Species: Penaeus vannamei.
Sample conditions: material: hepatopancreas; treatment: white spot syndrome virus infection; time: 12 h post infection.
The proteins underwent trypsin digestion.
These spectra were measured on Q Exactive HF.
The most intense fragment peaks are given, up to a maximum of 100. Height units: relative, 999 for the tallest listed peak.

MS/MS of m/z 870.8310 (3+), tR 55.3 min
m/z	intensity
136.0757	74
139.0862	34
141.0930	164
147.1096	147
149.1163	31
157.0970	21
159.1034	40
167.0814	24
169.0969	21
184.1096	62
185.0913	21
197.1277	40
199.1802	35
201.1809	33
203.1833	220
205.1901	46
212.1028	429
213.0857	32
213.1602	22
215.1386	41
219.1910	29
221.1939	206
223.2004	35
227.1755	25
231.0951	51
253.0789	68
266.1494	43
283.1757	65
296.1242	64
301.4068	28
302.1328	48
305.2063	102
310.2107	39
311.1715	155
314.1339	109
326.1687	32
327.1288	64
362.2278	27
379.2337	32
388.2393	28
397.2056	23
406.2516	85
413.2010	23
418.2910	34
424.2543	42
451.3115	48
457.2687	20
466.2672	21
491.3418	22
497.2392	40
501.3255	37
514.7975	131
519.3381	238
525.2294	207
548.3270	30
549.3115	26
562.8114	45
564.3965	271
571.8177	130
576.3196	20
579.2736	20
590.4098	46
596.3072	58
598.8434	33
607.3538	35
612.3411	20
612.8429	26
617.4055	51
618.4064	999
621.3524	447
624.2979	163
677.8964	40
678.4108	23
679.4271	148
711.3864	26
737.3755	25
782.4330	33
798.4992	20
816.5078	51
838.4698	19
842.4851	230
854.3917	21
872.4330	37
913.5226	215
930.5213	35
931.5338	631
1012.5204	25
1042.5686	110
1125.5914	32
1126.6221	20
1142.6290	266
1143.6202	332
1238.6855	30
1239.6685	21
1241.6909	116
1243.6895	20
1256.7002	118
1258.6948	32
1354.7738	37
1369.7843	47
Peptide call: (itraq8)-TIVPTDPNVILTEAYDK(itraq8)L - very high
Calculated monoisotopic mass: 2609.4777 Da
Precursor error: -2.5 ppm
Backbone bonds with an ion: 14 of 17
Order not shown by the fragments: P4-T5, P7-N8, K17-L18
Assigned peaks: b3+ (618.4064), b6+ (931.5338), int(PN) (212.1028), y7+ (1143.6202), y2+ (564.3965), b8+ (1142.6290), b2+ (519.3381), y4+ (842.4851), y5+ (913.5226), int(PTDPN) (525.2294), int(PTDPNV) (624.2979), int(PNV) (311.1715), y3+ (679.4271), y8+ (1256.7002), b9+ (1241.6909), y6+ (1042.5686), int(PTD) (314.1339), b1+ (406.2516), Y immonium (136.0757), int(DPN) (327.1288), int(PTD-H2O) (296.1242), b5+ (816.5078), int(TE) (231.0951), int(TEA) (302.1328), y9+ (1369.7843), a3+ (590.4098), int(PNVI) (424.2543), int(LT) (215.1386), int(VP) (197.1277), int(IVP) (310.2107), b10+ (1354.7738), b2-H2O+ (501.3255), int(IL-CO) (199.1802), int(AYDK(itraq8)) (782.4330), int(DP) (213.0857), b8-NH3+ (1125.5914), int(DK(itraq8)) (548.3270), y8-H2O+ (1238.6855), int(IL) (227.1755), int(VPTD) (413.2010), int(IV) (213.1602), a2+ (491.3418), y8-NH3+ (1239.6685), int(DP-CO) (185.0913), y5++ (457.2687), b5-H2O+ (798.4992)